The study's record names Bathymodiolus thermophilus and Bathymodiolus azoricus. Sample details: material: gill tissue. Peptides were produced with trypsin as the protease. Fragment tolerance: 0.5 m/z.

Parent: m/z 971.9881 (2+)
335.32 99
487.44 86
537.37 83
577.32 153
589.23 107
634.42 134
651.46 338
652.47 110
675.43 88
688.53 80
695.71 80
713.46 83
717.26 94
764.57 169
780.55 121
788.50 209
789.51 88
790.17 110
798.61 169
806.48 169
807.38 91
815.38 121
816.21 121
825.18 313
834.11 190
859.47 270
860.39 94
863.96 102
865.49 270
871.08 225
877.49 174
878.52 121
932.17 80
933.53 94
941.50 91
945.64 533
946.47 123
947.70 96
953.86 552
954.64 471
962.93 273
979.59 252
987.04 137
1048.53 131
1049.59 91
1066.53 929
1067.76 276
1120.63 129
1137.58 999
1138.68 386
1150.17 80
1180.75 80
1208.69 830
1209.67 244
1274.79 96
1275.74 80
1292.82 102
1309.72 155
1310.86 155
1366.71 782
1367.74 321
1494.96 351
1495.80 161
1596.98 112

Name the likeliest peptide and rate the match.
YIATQGTAASNTLNTTSTK (prob. 0.99)

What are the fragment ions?
335.32 (y3); 537.37 (y5); 577.32 (b5); 634.42 (b6); 651.46 (y6); 652.47 (y6+i); 764.57 (y7); 788.50 (b8-H2O); 798.61 (y16^2); 806.48 (b8); 807.38 (b8+i); 825.18 (y17-H2O^2); 834.11 (y17^2); 859.47 (b9-H2O); 860.39 (b9-H2O+i); 865.49 (y8); 877.49 (b9); 878.52 (b9+i); 962.93 (parent-H2O^2); 979.59 (y9); 1066.53 (y10); 1120.63 (y11-NH3); 1137.58 (y11); 1138.68 (y11+i); 1208.69 (y12); 1209.67 (y12+i); 1274.79 (b13-H2O); 1292.82 (b13); 1309.72 (y13); 1310.86 (y13+i); 1366.71 (y14); 1367.74 (y14+i); 1494.96 (y15); 1495.80 (y15+i)

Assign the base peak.
The signal at m/z 1137.58 corresponds to y11, namely the last 11 residues (ASNTLNTTSTK), charge 1+.

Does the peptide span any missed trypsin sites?
Missed cleavages: none.

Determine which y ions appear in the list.
y3, y5, y6, y7, y8, y9, y10, y11, y12, y13, y14, y15, y16 and y17.

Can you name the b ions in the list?
b5, b6, b8, b9 and b13.